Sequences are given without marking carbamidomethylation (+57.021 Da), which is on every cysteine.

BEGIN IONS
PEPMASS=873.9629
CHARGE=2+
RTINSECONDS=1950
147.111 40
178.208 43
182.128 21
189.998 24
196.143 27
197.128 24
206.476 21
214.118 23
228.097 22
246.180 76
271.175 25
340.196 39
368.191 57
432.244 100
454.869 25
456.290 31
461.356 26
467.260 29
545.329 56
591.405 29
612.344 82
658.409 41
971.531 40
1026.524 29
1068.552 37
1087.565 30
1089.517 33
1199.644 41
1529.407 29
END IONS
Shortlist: {"KAANVIDTM[Oxidation]ELIGEVK": "90%"}
Modified residues: oxidation on M9
Chemical formula: C75H131N19O26S
Monoisotopic mass: 1745.9233 Da
Share of listed intensity explained: 53%
Taxon: Flavobacterium johnsoniae
Residues the ladder does not order: K1-A3, N4-E10, G13-E14
Fragment ions:
147.111 y_1
182.128 b_2-18
214.118 internal NV
246.180 y_2
271.175 b_3
368.191 b_4-17
432.244 y_4
467.260 b_5-17
545.329 y_5
658.409 y_6
971.531 y_9-64
1089.517 b_10
1199.644 y_11-64

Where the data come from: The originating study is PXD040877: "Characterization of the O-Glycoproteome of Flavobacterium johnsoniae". The sample comes from Flavobacterium johnsoniae UW101. Sample details: strain: UW101; material: soluble fraction; extract: SDS-PAGE gel bands, trypsin digest. The digest was prepared with trypsin. Instrument | Orbitrap Fusion Lumos.